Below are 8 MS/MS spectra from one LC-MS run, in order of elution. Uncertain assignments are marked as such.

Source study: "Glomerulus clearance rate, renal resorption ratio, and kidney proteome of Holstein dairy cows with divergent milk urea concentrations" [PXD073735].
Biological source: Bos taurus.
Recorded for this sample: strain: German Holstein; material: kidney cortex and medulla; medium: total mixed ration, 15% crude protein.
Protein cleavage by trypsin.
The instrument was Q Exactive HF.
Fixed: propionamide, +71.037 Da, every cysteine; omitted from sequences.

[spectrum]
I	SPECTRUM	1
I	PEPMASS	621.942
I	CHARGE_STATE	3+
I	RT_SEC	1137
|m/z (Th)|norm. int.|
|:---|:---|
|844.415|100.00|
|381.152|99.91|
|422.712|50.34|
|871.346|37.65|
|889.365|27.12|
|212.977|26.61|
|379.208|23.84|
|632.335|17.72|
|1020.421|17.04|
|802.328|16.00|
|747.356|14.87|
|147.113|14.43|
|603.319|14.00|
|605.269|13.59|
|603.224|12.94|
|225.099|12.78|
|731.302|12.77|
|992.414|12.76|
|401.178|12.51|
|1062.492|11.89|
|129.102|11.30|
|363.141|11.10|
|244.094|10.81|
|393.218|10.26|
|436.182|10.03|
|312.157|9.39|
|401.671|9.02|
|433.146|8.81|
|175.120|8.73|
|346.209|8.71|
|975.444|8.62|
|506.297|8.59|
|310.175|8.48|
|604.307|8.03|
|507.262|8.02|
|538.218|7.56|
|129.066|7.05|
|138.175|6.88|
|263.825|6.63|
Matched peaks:
| m/z | ion |
|---|---|
| 129.102 | y_1-H2O |
| 147.113 | y_1 |
| 244.094 | internal DQ |
| 346.209 | y_3 |
| 401.178 | b_3 |
| 401.671 | b_7^2 |
| 422.712 | y_8^2 |
| 436.182 | b_8-H2O^2 |
| 632.335 | y_6 |
| 731.302 | b_6 |
| 747.356 | y_7 |
| 802.328 | b_7 |
| 844.415 | y_8 |
| 871.346 | b_8-H2O |
| 889.365 | b_8 |
| 975.444 | y_9 |
| 1062.492 | y_10 |
Potential peptides:
#1 ERN(+0.98)SDQASMPDNTAAQK - 90%
#2 ERNSDQ(+0.98)ASMPDNTAAQK - 5%
The doubt is over which residue is modified.
Modifications: deamidation on N3; Protein match: Myosin-9 (MYH9, F1MQ37)

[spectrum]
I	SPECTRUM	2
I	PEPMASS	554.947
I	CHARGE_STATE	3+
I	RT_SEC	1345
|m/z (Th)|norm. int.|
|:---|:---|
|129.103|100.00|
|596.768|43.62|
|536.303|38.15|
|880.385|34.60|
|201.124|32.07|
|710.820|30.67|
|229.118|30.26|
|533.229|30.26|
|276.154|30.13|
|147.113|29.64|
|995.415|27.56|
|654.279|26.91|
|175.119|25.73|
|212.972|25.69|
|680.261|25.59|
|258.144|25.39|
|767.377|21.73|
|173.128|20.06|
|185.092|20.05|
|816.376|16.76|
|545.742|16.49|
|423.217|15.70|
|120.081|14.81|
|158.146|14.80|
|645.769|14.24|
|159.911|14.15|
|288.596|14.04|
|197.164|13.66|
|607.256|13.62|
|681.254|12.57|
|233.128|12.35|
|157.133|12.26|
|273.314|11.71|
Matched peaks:
| m/z | ion |
|---|---|
| 129.103 | y_1-H2O |
| 147.113 | y_1 |
| 258.144 | y_2-H2O |
| 276.154 | y_2 |
| 596.768 | y_11^2 |
| 607.256 | y_5 |
| 645.769 | y_12-NH3^2 |
| 654.279 | y_12^2 |
| 710.820 | y_13^2 |
| 767.377 | y_14^2 |
Potential peptides:
#1 KLLDGPSTDKDSEEK picked at isotope +1 - 99%
Modifications: none; Protein match: Transcription elongation factor A protein 1 (TCEA1, Q29RL9)

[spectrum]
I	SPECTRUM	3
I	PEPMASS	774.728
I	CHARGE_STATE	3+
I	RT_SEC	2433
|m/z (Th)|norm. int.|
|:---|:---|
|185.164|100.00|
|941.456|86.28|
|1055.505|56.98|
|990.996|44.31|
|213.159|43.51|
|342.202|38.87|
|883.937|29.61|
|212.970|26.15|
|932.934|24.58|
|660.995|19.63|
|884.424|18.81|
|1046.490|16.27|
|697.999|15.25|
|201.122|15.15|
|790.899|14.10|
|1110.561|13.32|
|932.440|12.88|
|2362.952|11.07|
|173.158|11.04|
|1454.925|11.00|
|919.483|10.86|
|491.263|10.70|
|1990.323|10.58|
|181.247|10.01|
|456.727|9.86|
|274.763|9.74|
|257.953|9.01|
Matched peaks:
| m/z | ion |
|---|---|
| 185.164 | a_2 |
| 213.159 | b_2 |
| 342.202 | b_3 |
| 491.263 | y_8^2 |
| 660.995 | y_17^3 |
| 790.899 | y_13^2 |
| 883.937 | y_15^2 |
| 932.440 | y_16-H2O^2 |
| 932.934 | y_16-NH3^2 |
| 941.456 | y_16^2 |
| 990.996 | y_17^2 |
| 1046.490 | y_18-H2O^2 |
| 1055.505 | y_18^2 |
| 1110.561 | y_9 |
Potential peptides:
#1 LVEVN(+0.98)GENVEKETHQQVVNR - 85%
Modifications: deamidation on N5; Protein match: Na(+)/H(+) exchange regulatory cofactor NHE-RF1 (NHERF1, Q3SZK8)

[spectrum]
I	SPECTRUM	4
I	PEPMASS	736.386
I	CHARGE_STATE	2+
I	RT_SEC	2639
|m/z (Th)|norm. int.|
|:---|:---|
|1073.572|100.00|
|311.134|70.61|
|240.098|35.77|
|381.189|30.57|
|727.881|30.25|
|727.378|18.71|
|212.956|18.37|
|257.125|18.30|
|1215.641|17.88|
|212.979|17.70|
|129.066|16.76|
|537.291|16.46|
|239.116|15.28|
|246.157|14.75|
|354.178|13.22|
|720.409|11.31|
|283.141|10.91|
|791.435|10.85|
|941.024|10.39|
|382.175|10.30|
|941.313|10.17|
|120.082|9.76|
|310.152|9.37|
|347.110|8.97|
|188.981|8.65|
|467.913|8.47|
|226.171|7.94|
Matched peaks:
| m/z | ion |
|---|---|
| 120.082 | imm F |
| 129.066 | internal GA |
| 239.116 | b_2-H2O |
| 240.098 | b_2-NH3 |
| 257.125 | b_2 |
| 283.141 | internal APGG |
| 310.152 | b_3-H2O |
| 311.134 | b_3-NH3 |
| 354.178 | internal PGGAA |
| 381.189 | b_4-H2O |
| 382.175 | b_4-NH3 |
| 537.291 | y_11^2 |
| 720.409 | y_6 |
| 727.378 | precursor-H2O^2 |
| 727.881 | precursor-NH3^2 |
| 791.435 | y_7 |
| 1073.572 | y_11 |
| 1215.641 | y_13 |
Potential peptides:
#1 QQAAPGGAAPTIFSR - 90%
Modifications: none; Protein match: Adenosine 5'-monophosphoramidase HINT2 (HINT2, Q8SQ21)

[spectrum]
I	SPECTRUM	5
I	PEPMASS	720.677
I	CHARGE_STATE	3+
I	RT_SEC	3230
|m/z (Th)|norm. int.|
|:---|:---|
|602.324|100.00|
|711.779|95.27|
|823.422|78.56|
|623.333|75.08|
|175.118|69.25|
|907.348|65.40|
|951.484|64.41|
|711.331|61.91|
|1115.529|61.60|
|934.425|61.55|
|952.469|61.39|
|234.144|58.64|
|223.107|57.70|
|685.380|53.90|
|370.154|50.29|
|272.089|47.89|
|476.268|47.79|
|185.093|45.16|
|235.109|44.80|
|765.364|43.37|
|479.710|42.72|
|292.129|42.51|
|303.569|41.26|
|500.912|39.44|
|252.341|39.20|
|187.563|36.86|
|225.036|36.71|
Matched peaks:
| m/z | ion |
|---|---|
| 234.144 | y_2 |
| 476.268 | y_4 |
| 623.333 | y_5 |
| 765.364 | y_13^2 |
| 823.422 | y_7 |
| 952.469 | y_8 |
| 1115.529 | y_9 |
Potential peptides:
#1 QTTVSNSQQAYQ(+0.98)EAFEISK - 70%
#2 QTTVSNSQQAYQEAFEISK picked at isotope +1 - 10%
The 1 Da shift has two readings: isotope or deamidation.

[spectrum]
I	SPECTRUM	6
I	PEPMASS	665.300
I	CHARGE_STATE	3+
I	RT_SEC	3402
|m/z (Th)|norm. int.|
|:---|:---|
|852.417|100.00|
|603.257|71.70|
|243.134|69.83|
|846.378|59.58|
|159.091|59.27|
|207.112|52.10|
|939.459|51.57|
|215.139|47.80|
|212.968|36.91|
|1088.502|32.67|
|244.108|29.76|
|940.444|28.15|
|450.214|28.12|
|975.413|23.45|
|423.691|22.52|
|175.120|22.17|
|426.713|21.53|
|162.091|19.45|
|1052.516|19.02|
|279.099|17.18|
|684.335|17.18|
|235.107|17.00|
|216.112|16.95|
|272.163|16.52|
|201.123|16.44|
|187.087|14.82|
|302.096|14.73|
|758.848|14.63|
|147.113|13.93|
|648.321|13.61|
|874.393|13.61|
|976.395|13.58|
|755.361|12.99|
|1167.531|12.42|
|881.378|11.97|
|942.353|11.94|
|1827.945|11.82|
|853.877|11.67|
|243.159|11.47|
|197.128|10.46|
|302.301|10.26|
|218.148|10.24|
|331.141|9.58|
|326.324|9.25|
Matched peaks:
| m/z | ion |
|---|---|
| 147.113 | y_1 |
| 159.091 | imm W |
| 201.123 | y_2-NH3 |
| 207.112 | a_2 |
| 218.148 | y_2 |
| 235.107 | b_2 |
| 302.096 | internal DAD |
| 331.141 | internal SGW |
| 426.713 | y_8^2 |
| 684.335 | y_6 |
| 755.361 | y_7 |
| 758.848 | y_14^2 |
| 852.417 | y_8 |
| 939.459 | y_9 |
| 942.353 | b_8 |
| 1052.516 | y_10 |
Potential peptides:
#1 FSGWYDADLSPAGHE(+14.02)EAK - 45%
#2 FSGWYDADLSPAGHEE(+14.02)AK - 45%
The doubt is over which residue is modified.

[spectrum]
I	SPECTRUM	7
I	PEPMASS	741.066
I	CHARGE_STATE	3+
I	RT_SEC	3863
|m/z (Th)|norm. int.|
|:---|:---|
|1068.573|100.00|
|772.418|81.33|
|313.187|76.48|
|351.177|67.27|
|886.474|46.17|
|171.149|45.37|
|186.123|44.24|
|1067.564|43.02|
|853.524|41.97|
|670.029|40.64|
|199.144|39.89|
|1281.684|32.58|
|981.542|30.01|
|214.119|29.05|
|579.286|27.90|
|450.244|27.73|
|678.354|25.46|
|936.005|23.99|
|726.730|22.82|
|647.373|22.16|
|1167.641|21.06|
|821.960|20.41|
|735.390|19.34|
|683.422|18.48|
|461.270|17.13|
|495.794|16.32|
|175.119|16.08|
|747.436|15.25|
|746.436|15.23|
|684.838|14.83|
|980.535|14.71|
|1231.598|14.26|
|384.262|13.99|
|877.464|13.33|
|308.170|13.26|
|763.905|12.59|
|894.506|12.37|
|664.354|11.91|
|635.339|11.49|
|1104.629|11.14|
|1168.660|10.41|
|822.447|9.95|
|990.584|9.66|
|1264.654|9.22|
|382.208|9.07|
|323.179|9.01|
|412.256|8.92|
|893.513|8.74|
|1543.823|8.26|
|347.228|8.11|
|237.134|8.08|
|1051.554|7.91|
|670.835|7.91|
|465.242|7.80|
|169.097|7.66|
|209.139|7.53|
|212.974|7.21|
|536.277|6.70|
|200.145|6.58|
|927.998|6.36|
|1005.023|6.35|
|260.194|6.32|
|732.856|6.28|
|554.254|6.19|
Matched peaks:
| m/z | ion |
|---|---|
| 169.097 | internal PA |
| 175.119 | y_1 |
| 186.123 | a_2 |
| 209.139 | internal HV-CO |
| 214.119 | b_2 |
| 237.134 | internal HV |
| 308.170 | internal HLG |
| 323.179 | a_3 |
| 351.177 | b_3 |
| 412.256 | internal LQVA |
| 450.244 | b_4 |
| 465.242 | internal HVEV |
| 495.794 | y_9^2 |
| 554.254 | internal PAAEAN |
| 579.286 | b_5 |
| 670.029 | y_19^3 |
| 678.354 | b_6 |
| 683.422 | y_6 |
| 684.838 | b_13^2 |
| 732.856 | b_14-NH3^2 |
| 735.390 | precursor-NH3^3 |
| 763.905 | y_15-NH3^2 |
| 772.418 | y_15^2 |
| 821.960 | y_16^2 |
| 853.524 | y_8 |
| 877.464 | y_17-H2O^2 |
| 886.474 | y_17^2 |
| 936.005 | y_18^2 |
| 990.584 | y_9 |
| 1104.629 | y_10 |
| 1231.598 | b_12 |
| 1543.823 | y_15 |
Potential peptides:
#1 (+43.01)-GIHVEVPAAEANHLGPLQVAR - 85%
Modifications: carbamylation on the N-terminus

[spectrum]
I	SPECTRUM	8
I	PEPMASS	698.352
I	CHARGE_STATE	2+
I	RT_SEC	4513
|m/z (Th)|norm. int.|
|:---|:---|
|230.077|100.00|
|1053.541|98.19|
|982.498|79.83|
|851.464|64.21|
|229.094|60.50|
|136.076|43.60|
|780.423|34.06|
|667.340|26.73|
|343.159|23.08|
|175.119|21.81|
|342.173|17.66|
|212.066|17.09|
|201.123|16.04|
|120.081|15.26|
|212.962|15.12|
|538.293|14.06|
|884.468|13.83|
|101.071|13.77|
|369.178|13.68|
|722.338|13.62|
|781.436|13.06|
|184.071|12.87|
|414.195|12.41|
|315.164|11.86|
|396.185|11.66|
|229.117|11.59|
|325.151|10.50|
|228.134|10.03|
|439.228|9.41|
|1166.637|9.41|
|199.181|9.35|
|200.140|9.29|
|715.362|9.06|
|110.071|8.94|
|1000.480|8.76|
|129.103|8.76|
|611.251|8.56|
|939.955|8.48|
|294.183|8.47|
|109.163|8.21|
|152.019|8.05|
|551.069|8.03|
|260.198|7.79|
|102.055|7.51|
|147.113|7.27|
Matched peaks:
| m/z | ion |
|---|---|
| 102.055 | imm E |
| 136.076 | imm Y |
| 175.119 | y_1 |
| 201.123 | internal VT |
| 212.066 | b_2-H2O |
| 229.117 | internal N(+0.98)I |
| 230.077 | b_2 |
| 315.164 | a_3 |
| 325.151 | b_3-H2O |
| 343.159 | b_3 |
| 396.185 | b_4-H2O |
| 414.195 | b_4 |
| 439.228 | y_3 |
| 538.293 | y_4 |
| 667.340 | y_5 |
| 780.423 | y_6 |
| 851.464 | y_7 |
| 982.498 | y_8 |
| 1053.541 | y_9 |
| 1166.637 | y_10 |
Potential peptides:
#1 NN(+0.98)IAMALEVTYR - 55%
#2 N(+0.98)NIAMALEVTYR - 45%
The doubt is over which residue is modified.